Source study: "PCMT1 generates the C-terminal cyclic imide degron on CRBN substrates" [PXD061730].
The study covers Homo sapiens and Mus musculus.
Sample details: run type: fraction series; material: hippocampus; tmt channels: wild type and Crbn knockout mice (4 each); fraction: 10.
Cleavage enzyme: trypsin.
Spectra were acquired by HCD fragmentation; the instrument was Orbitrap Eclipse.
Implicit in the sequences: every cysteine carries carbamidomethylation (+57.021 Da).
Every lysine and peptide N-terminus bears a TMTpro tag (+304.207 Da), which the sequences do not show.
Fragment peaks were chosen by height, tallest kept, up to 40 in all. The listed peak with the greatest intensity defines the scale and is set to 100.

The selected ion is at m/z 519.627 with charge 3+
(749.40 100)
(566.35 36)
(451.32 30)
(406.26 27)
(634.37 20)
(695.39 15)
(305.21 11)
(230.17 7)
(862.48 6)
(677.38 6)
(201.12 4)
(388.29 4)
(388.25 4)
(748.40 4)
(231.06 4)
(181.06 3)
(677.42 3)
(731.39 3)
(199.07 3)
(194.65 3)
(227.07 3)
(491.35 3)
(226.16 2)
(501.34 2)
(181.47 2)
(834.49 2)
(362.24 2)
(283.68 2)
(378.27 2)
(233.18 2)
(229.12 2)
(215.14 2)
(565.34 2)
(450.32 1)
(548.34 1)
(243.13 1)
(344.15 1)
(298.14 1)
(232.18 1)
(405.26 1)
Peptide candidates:
#1 TIDDLEDK [confident, 99%]
PTMs: only the fixed ones
Molecular formula: C55[13C]14H115N11[15N]4O24
Matched intensity: 86%
Bond coverage: 6 of 7
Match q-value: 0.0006
Precursor neutral mass: 1555.859 Da
Order not fixed by the main ion series: I2-D3
Peaks accounted for: 201.12 [internal-ID-CO], 215.14 [internal-LE-CO], 226.16 [y1++], 229.12 [internal-ID], 231.06 [internal-DD], 243.13 [internal-LE], 283.68 [y2++], 305.21 [whole tag], 344.15 [internal-IDD], 378.27 [a1+], 406.26 [b1+], 451.32 [y1+], 491.35 [a2+], 501.34 [b2-H2O+], 548.34 [y2-H2O+], 566.35 [y2+], 634.37 [b3+], 677.38 [y3-H2O+], 695.39 [y3+], 731.39 [b4-H2O+], 749.40 [b4+], 834.49 [a5+], 862.48 [b5+]